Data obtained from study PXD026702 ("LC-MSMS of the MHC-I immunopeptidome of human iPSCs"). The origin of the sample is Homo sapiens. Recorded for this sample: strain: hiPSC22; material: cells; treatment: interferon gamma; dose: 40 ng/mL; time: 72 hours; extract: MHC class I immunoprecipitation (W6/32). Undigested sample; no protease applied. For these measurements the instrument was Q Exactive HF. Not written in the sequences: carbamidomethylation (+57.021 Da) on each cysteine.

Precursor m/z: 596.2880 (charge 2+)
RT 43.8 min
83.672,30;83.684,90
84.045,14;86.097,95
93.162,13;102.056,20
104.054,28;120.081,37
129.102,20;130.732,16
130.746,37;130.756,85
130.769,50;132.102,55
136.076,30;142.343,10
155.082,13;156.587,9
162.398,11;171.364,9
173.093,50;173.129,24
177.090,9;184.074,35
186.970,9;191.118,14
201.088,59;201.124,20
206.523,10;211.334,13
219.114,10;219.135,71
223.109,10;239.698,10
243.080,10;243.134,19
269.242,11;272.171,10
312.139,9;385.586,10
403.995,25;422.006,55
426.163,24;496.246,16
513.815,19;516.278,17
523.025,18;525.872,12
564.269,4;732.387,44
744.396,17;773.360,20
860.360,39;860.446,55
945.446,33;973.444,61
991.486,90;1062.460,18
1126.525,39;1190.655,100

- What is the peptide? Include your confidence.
  #1 AEMQDRELSL 99%

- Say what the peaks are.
  84.045 [imm E-18] | 86.097 [imm L/I] | 102.056 [imm E] | 104.054 [imm M] | 132.102 [y(1)] | 173.093 [a(2)] | 201.088 [b(2)] | 201.124 [y(2)-18] | 219.135 [y(2)] | 496.246 [y(8)(2+)] | 732.387 [y(6)] | 860.360 [b(7)] | 860.446 [y(7)] | 945.446 [a(8)] | 973.444 [b(8)] | 991.486 [y(8)]

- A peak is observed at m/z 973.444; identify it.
  The peak at m/z 973.444 is assigned to b(8), which represents the first 8 residues (AEMQDREL), charge 1+.

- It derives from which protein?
  Zinc finger protein ZIC 2 (ZIC2, O95409), residues 33 to 42.

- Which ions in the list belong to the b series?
  b2, b7 and b8.

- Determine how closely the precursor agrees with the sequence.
  Referenced to the computed m/z of 596.2873, the error is +1.1 ppm.